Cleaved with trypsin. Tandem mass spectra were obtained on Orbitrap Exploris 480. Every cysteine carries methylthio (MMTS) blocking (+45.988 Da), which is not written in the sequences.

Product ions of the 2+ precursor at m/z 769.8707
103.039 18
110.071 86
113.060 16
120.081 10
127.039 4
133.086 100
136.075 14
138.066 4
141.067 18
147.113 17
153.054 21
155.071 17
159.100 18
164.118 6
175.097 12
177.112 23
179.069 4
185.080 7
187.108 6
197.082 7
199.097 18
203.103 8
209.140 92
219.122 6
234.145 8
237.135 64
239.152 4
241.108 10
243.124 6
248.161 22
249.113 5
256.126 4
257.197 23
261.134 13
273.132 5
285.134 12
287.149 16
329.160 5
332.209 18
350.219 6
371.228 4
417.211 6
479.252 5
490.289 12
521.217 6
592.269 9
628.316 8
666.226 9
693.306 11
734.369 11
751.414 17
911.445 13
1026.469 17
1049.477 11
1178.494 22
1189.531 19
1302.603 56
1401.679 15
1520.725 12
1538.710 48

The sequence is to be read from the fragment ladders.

Taking the precursor at m/z 769.8707 with its charge of 2+, we get a neutral mass of 1537.727 Da.

y series | from C-terminus | start H2O + H+ (19.018):
y1 147.113: +128.095 = K
y2 248.161: +101.048 = T
y4 490.289: +242.128 = a gap that fits E + L/I, or K + N (order open)
y? 911.445: +421.156 = an unread stretch
y? 1026.469: +115.024 = D
y? 1189.531: +163.062 = Y
y? 1302.603: +113.072 = L/I
y? 1401.679: +99.076 = V
Last y ion to MH+: 137.06 = H

With a proton (1.007) as the starting point, the b ladder from the N-terminus reads:
b2 237.135: +236.128 = a gap that fits H + V (order open)
b3 350.219: +113.084 = L/I
b5 628.316: +278.097 = a gap that fits D + Y, or F + M (order open)
b? 1178.494: +550.178 = an unread stretch
From the last b ion up to MH+ less water: 342.23 = an unread stretch

b 1178.494 plus y 490.289 differs from the neutral mass plus two protons by 129.04 = E
b 1178.494 plus y 248.161 differs from the neutral mass plus two protons by 113.09 = L/I

These singly charged ions give only part of the sequence: HVLYD[gap 421.156]ELTK. Leu and Ile weigh the same, so both are written L.

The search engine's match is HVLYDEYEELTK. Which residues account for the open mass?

421.156: EYE, 421.149 by calculation
Peptide mass: 1537.730 Da (calculated).

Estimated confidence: 99%
Marked peaks: 110.071 -> H immonium | 136.075 -> Y immonium | 147.113 -> y1 | 209.140 -> a2 | 219.122 -> b2-18 | 237.135 -> b2 | 248.161 -> y2 | 332.209 -> b3-18 | 350.219 -> b3 | 490.289 -> y4 | 628.316 -> b5 | 911.445 -> y7 | 1026.469 -> y8 | 1178.494 -> b9 | 1189.531 -> y9 | 1302.603 -> y10 | 1401.679 -> y11